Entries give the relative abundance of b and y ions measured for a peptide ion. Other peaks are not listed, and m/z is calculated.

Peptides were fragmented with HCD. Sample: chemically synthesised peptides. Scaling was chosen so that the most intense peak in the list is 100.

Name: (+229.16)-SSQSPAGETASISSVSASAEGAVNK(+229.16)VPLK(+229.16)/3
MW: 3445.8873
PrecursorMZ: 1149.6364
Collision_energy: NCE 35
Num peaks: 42
317.202 11 b1
376.276 48 y1
404.234 8 b2
489.360 6 y2
521.873 5 y5 2+
532.293 22 b3
578.895 11 y6 2+
586.413 100 y3
619.325 41 b4
628.429 6 y7 2+
663.947 3 y8 2+
685.481 19 y4
692.458 12 y9 2+
716.378 3 b5
756.979 6 y10 2+
787.415 17 b6
792.498 6 y11 2+
836.014 6 y12 2+
844.436 12 b7
871.532 8 y13 2+
915.048 9 y14 2+
973.479 28 b8
1008.099 5 y16 2+
1042.739 6 y5
1051.615 9 y17 2+
1074.526 14 b9
1145.564 17 b10
1151.673 6 y19 2+
1156.782 16 y6
1232.596 21 b11
1237.715 5 y21 2+
1255.850 6 y7
1330.747 5 y23 2+
1345.680 14 b12
1381.714 13 b25 2+
1414.792 9 y25 2+
1432.712 7 b13
1512.951 5 y10
1519.744 5 b14
1583.989 4 y11
1618.812 5 b15
1671.021 7 y12

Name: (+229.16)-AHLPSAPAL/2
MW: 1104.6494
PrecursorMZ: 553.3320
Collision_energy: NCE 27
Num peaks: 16
203.139 3 y2
300.192 100 y3
324.705 3 b4 2+
368.221 10 b5 2+
371.229 8 y4
403.232 2 y8 2+
403.740 43 b6 2+
438.266 12 b2
452.266 13 b7 2+
487.785 49 b8 2+
551.350 44 b3
555.314 15 y6
648.403 1 b4
668.398 2 y7
735.435 9 b5
806.472 71 b6

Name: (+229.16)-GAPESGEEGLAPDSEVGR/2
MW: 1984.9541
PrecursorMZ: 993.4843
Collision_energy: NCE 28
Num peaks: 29
175.119 8 y1
232.140 6 y2
287.192 11 b1
331.209 20 y3
358.229 71 b2
455.282 1 b3
460.251 2 y4
547.283 100 y5
584.324 20 b4
662.310 1 y6
671.356 6 b5
728.378 3 b6
759.363 27 y7
814.874 6 y16 2+
830.400 14 y8
850.392 3 y17 2+
857.420 13 b7
943.484 2 y9
986.463 23 b8
1000.506 23 y10
1043.484 5 b9
1129.548 9 y11
1156.568 14 b10
1227.605 25 b11
1315.612 4 y13
1402.645 9 y14
1439.685 27 b13
1628.740 16 y16
1655.760 3 b15

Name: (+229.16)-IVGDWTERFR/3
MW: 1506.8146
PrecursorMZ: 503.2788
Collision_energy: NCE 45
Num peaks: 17
175.119 89 y1
239.648 18 y3 2+
322.187 34 y2
343.254 94 b1
354.693 8 y5 2+
442.323 34 b2
447.733 39 y6 2+
478.288 7 y3
499.344 25 b3
533.757 7 y8 2+
583.291 10 y9 2+
614.371 100 b4
667.359 4 b9 2+
708.379 6 y5
800.450 5 b5
894.458 5 y6
1009.485 9 y7

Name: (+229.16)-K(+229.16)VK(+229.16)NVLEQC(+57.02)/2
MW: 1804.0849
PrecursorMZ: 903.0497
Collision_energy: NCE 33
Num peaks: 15
179.048 16 y1
307.107 6 y2
579.402 27 b4 2+
587.428 20 b1
628.937 43 b5 2+
685.479 61 b6 2+
686.497 8 b2
750.000 100 b7 2+
814.029 75 b8 2+
1119.603 6 y7
1157.797 3 b4
1218.671 8 y8
1256.866 4 b5
1369.950 4 b6
1498.992 4 b7

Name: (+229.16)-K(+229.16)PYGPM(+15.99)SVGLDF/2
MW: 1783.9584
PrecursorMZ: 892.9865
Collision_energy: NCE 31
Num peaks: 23
166.086 4 y1
281.113 16 y2
451.219 1 y4
550.287 3 y5
574.831 23 b6 2+
587.428 100 b1
618.347 57 b7 2+
637.319 2 y6
667.881 48 b8 2+
684.481 2 b2
696.391 82 b9 2+
752.934 32 b10 2+
810.447 58 b11 2+
847.544 16 b3
881.407 3 y8
904.566 21 b4
938.429 2 y9
1001.618 1 b5
1148.654 5 b6
1198.545 9 y11
1235.686 6 b7
1334.754 4 b8
1391.776 2 b9

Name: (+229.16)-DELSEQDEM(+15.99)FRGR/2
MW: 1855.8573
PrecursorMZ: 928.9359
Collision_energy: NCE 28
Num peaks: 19
175.119 7 y1
345.197 28 b1
388.242 4 y3
474.240 17 b2
535.310 4 y4
587.324 10 b3
674.356 4 b4
682.345 9 y5
692.320 10 y11 2+
756.841 100 y12 2+
803.398 18 b5
811.388 43 y6
841.880 10 b12 2+
926.415 3 y7
931.457 7 b6
1046.484 60 b7
1054.474 5 y8
1175.526 8 b8
1512.675 3 y12

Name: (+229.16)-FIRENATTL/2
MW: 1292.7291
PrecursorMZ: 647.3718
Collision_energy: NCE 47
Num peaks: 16
132.102 25 y1
233.150 26 y2
334.197 3 y3
377.239 100 b1
388.237 9 b4 2+
405.234 1 y4
445.258 17 b5 2+
480.777 4 b6 2+
490.323 54 b2
531.301 3 b7 2+
581.825 2 b8 2+
646.424 2 b3
804.421 5 y7
889.509 5 b5
917.505 3 y8
960.546 2 b6

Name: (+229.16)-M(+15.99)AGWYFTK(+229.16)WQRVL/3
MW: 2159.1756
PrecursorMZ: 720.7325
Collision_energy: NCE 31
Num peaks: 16
231.170 20 y2
377.206 40 b1
387.271 20 y3
515.330 20 y4
529.837 40 y6 2+
580.361 40 y7 2+
653.895 40 y8 2+
691.344 40 b4
701.409 40 y5
730.394 80 b8 2+
735.427 20 y9 2+
823.434 20 b9 2+
854.407 20 b5
856.977 40 y11 2+
887.463 20 b10 2+
892.496 100 y12 2+

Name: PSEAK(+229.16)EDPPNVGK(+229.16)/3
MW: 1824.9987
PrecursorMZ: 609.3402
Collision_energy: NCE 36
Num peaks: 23
185.092 10 b2
314.135 5 b3
371.718 9 b5 2+
372.234 22 y5 2+
376.276 13 y1
385.172 2 b4
420.761 100 y6 2+
433.297 49 y2
436.240 11 b6 2+
493.753 19 b7 2+
532.366 24 y3
542.280 6 b8 2+
542.795 4 y8 2+
590.806 2 b9 2+
646.409 25 y4
647.827 4 b10 2+
742.430 7 b5
743.461 41 y5
840.514 52 y6
864.980 4 y12 2+
871.472 12 b6
986.499 66 b7
1083.552 2 b8

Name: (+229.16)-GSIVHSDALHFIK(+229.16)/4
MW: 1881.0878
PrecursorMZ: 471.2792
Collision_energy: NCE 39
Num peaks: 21
287.192 4 b1
362.221 24 b5 2+
374.224 40 b2
376.276 100 y1
387.247 15 y4 2+
405.737 10 b6 2+
463.251 99 b7 2+
487.308 66 b3
489.360 77 y2
498.769 87 b8 2+
555.311 14 b9 2+
580.337 7 y8 2+
586.376 54 b4
636.428 59 y3
648.867 4 y9 2+
723.435 3 b5
773.487 13 y4
886.571 4 y5
925.494 4 b7
996.531 4 b8
1109.615 5 b9

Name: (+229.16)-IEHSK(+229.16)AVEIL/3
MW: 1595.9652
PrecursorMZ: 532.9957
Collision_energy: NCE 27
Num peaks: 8
132.102 9 y1
245.186 17 y2
305.182 9 b3 2+
562.845 22 b6 2+
563.345 9 y8 2+
612.379 39 b7 2+
676.901 100 b8 2+
733.443 17 b9 2+

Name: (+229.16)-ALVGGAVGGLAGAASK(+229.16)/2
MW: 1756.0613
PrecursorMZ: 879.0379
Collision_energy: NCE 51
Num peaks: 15
301.207 100 b1
376.276 8 y1
414.291 47 b2
463.308 7 y2
513.360 12 b3
534.345 4 y3
570.381 11 b4
605.382 1 y4
627.403 16 b5
662.403 2 y5
698.440 8 b6
733.441 1 y6
797.508 2 b7
854.530 2 b8
911.551 2 b9